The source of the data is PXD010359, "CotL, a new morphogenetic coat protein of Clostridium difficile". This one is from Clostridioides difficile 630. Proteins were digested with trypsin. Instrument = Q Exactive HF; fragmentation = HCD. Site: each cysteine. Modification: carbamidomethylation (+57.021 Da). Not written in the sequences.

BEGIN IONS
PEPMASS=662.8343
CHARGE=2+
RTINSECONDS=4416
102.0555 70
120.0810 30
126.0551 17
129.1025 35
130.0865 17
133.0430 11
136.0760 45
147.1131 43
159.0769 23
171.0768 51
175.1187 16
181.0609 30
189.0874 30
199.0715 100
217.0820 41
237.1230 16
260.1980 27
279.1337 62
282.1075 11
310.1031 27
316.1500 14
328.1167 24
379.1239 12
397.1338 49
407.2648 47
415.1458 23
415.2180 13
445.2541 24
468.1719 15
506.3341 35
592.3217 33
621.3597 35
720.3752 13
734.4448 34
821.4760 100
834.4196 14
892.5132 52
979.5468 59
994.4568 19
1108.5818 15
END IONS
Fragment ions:
y1 +K: 147.11
y2 +L: 260.20
y3 +F: 407.26
y4 +V: 506.33
y5 +D: 621.36
y6 +L: 734.44
y7 +S: 821.48
y8 +A: 892.51
y9 +S: 979.55
y10 +E: 1108.58
b2 +ES: 217.08
y1-18: 129.10
y1-17: 130.09
b2-18: 199.07
b3-18: 328.12
b4-18: 415.15
a1: 102.06
a2: 189.09
int SA: 159.08
int SLD: 316.15
int SLDV: 415.22
imm. F: 120.08
Match: ESESASLDVFLK
Certainty: firm, 99%
Alternatives: none found
Mods: none | Formula: C58H93N13O22 | Precursor error: -1.3 ppm | Bonds covered: 10 of 11 | From protein: Uncharacterized protein (CD630_27160, Q183F1) | Residues: 549-560 | Species: Clostridioides difficile | Precursor neutral mass: 1323.654 Da